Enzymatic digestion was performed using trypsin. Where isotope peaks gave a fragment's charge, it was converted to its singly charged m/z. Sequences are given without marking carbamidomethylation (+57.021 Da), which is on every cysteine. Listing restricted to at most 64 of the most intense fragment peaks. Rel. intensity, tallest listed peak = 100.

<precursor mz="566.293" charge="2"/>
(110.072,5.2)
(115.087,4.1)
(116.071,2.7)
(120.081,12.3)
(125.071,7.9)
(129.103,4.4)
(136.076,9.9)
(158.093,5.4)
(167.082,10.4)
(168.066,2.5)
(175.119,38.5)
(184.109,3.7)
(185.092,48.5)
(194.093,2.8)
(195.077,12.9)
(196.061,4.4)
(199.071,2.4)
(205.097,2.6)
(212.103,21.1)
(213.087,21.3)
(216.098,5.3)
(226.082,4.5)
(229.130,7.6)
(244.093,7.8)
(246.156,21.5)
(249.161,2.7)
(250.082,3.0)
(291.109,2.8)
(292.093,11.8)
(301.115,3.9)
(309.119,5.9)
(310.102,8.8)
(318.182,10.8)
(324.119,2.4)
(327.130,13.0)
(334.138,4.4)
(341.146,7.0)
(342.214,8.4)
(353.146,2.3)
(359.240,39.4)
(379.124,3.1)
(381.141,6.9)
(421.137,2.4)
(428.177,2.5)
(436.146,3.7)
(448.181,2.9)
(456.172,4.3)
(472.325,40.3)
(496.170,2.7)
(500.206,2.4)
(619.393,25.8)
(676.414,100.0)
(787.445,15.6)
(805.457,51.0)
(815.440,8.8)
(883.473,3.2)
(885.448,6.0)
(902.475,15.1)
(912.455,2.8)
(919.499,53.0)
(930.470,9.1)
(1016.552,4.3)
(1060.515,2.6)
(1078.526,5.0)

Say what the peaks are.
- 175.119: y1
- 246.156: y2
- 359.240: y3
- 472.325: y4
- 619.393: y5
- 676.414: y6
- 805.457: y7
- 919.499: y8
- 1016.552: y9
- 213.087: b2
- 327.130: b3
- 456.172: b4
- 158.093: y1-NH3
- 229.130: y2-NH3
- 342.214: y3-NH3
- 787.445: y7-H2O
- 902.475: y8-NH3
- 195.077: b2-H2O
- 309.119: b3-H2O
- 310.102: b3-NH3
- 496.170: b5-NH3
- 185.092: a2
- 428.177: a4
- 184.109: int PN-CO
- 205.097: int GF
- 212.103: int PN
- 216.098: int NE-CO
- 226.082: int NE-H2O
- 244.093: int NE
- 301.115: int NEG
- 318.182: int GFI
- 334.138: int EGF
- 341.146: int PNE
- 448.181: int NEGF
- 120.081: F immonium

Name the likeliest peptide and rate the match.
DPNEGFILAR (prob. 0.99)

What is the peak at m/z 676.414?
mz=676.414; ion=y6; description=the last 6 residues (GFILAR), charge 1+

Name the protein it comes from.
Myosin heavy chain 95F isoform X1 (LOC118268178, A0A9R0D2Z9, Spodoptera frugiperda), residues 12 to 21 (not unique: other genes encoding it, 2).

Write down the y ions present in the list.
y1, y2, y3, y4, y5, y6, y7, y8 and y9.